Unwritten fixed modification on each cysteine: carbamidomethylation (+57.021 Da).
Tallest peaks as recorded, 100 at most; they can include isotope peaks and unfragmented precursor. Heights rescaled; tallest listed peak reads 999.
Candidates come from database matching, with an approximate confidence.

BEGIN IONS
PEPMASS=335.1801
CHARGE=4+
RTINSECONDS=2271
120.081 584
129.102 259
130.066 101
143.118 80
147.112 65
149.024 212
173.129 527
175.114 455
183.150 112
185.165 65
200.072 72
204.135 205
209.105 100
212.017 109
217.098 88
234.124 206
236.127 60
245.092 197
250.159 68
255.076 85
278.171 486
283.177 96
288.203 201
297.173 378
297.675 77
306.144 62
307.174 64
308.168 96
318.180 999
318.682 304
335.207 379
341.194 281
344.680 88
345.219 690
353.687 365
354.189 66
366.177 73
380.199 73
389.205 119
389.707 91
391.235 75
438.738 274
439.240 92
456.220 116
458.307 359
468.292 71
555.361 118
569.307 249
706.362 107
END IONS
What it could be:
* NFSIVAHIDHGK, confident, 99%
Modified residues: none
Formula: C60H92N18O17
Error: +1.9 ppm
Explained intensity: 35%
Species: Brucella abortus
Observed mass: 1336.691 Da
Peak labels:
immonium F 120.081
y1-H2O 129.102
y1 147.112
y2 204.135
a2 234.124
y6^3 236.127
b2-NH3 245.092
y3 341.194
y6-H2O^2 344.680
y6^2 353.687
y6^2 M+1 354.189
HID internal 366.177
y7-H2O^2 380.199
y7^2 389.205
y7^2 M+1 389.707
y8^2 438.738
y8^2 M+1 439.240
y4 456.220
y5 569.307
y6 706.362

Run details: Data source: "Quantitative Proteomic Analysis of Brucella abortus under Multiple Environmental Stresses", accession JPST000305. organism=Brucella abortus. Experimental condition: strain: 104-M; material: cells. The proteins were cleaved with trypsin. The instrument used was Q Exactive.